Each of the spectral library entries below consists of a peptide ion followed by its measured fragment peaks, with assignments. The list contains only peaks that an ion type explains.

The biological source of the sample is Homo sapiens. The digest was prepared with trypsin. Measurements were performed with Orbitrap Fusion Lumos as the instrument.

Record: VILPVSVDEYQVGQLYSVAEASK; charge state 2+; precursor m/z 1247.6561
169.133 247 int PV-28
185.164 448 a2
197.128 221 int PV
213.159 617 b2
234.144 160 y2
266.149 198 int PVS-18
284.160 299 int PVS
305.182 241 y3
310.214 137 int LPV
434.223 214 y4
498.258 288 int PVSVD
505.262 612 y5
627.299 252 int PVSVDE
691.361 487 y7
854.426 333 y8
967.509 250 y9
1085.038 175 y20^2+
1085.538 289 y20^2+ 13C
1095.568 134 y10
1152.591 999 y11
1251.659 521 y12
1362.695 155 y13-17
1379.718 314 y13
1542.780 285 y14
1972.945 193 y18
How sure: 99%